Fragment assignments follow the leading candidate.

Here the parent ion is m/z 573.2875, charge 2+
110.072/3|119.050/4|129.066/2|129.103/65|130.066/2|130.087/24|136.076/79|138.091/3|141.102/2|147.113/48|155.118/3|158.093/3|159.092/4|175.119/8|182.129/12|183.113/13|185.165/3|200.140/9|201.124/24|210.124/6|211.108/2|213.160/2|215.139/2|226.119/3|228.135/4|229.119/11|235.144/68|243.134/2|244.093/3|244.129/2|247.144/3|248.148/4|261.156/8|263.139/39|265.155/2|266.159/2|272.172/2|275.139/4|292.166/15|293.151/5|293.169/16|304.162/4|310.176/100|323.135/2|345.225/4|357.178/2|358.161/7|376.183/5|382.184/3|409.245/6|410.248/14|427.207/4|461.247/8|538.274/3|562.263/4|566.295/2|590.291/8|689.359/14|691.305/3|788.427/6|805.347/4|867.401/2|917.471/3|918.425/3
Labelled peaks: 129.103 is y1-H2O; 147.113 is y1; 130.087 is y1-NH3; 200.140 is a2; 261.156 is y2; 210.124 is b2-H2O; 376.183 is y3; 228.135 is b2; 805.347 is y6; 562.263 is y4; 159.092 is imm(W); 691.305 is y5; 918.425 is y7; 566.295 is b5-H2O; 211.108 is b2-NH3; 244.129 is y2-NH3; 867.401 is b7-H2O
Match: QVINEWDNK, probability 99%
Formula: C50H76N14O17
Precursor error: +8.0 ppm
Explained intensity: 27%
Cleavages seen: 7 of 8
Source protein: Dynein axonemal heavy chain 5 (Dnah5, Q8VHE6)
Residues: 1547-1555
Precursor neutral mass: 1144.560 Da
Residues the ladder does not order: Q1-V2

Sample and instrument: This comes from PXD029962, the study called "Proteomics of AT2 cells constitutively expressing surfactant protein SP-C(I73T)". The sample was prepared from Mus musculus. Conditions of this sample: strain: C57BL/6J; material: isolated lung alveolar type 2 cells; genotype: wild type (WT/CreERT). Digest: trypsin. Spectra from Q Exactive HF, fragmentation method HCD.